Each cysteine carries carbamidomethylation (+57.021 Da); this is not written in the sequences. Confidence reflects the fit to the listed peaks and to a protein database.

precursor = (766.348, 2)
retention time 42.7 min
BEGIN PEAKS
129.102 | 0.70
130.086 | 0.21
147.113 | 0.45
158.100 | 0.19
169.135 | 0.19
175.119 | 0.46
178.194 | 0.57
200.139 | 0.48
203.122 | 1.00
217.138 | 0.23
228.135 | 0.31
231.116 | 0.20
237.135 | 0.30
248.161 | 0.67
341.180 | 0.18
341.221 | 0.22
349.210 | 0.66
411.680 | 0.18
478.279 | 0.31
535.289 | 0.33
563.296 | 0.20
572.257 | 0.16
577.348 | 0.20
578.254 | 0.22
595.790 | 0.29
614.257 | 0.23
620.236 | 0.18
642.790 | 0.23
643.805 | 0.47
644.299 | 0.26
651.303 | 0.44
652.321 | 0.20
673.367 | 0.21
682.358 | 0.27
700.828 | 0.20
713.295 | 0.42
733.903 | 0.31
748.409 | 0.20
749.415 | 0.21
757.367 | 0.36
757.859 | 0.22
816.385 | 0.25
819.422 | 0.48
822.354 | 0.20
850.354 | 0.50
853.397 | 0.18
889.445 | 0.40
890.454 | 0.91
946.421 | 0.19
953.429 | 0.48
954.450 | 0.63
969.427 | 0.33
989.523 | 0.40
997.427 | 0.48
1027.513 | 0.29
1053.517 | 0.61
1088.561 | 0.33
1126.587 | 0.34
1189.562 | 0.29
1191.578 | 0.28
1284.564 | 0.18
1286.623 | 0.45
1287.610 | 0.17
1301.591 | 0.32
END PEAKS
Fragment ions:
* 147.113 = y1
* 248.161 = y2
* 349.210 = y3
* 535.289 = y4
* 682.358 = y5
* 819.422 = y6
* 890.454 = y7
* 1027.513 = y8
* 1301.591 = y10
* 651.303 = y10++
* 700.828 = y11++
* 231.116 = b2
* 713.295 = b6
* 850.354 = b7
* 997.427 = b8
* 1284.564 = b10
* 129.102 = y1-H2O
* 130.086 = y1-NH3
* 642.790 = y10-NH3++
* 203.122 = a2
* 822.354 = a7
* 969.427 = a8
Rank 1: MVNCHAHFWTTK (confidence 99%)
Backbone bonds with an ion: 10 of 11
Source protein: Retinol dehydrogenase 10 (RDH10, Q8IZV5)
Residues: 167-178
Measured neutral mass: 1530.681 Da
Peptide ends: one end was not made by the enzyme
Stretches of unproven order: N3-C4

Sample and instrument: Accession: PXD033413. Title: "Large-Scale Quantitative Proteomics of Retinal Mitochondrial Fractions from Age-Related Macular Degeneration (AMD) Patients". Sample species: Homo sapiens. Proteolytic enzyme: trypsin. Mass spectrometer used: Orbitrap Fusion Lumos.